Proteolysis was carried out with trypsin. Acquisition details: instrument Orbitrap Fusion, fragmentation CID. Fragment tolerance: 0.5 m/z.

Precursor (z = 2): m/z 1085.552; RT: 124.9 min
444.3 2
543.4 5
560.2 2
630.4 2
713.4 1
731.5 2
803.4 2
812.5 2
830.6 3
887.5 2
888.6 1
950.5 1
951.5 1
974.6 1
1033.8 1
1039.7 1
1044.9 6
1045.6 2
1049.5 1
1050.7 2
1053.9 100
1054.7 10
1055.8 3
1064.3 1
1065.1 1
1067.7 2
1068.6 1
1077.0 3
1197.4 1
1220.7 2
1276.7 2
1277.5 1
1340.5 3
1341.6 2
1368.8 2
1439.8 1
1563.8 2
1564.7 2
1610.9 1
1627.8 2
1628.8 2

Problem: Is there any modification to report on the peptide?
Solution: Reportable modification: yes; a TMT 6/10/11-plex tag on the N-terminus and oxidation on M9.

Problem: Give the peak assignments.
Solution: 543.4 b3, 830.6 b6, 1340.5 y12, 1627.8 y15, 1628.8 y15 iso1, 1341.6 y12 iso1, 560.2 y5, 803.4 y7, 1220.7 b10

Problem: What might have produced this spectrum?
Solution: [TMT6plex]-TLVSTVGSM[Oxidation]VFNEGEAQR
Confidence in the match: confident

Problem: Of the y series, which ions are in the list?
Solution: y5, y7, y12 and y15.

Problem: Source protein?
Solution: Ribosome-binding protein 1 (RRBP1, Q9P2E9), residues 652 to 669.

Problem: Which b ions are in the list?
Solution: b3, b6 and b10.

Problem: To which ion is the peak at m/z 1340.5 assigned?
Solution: m/z 1340.5 represents y12, namely the last 12 residues (GSMVFNEGEAQR), charge 1+.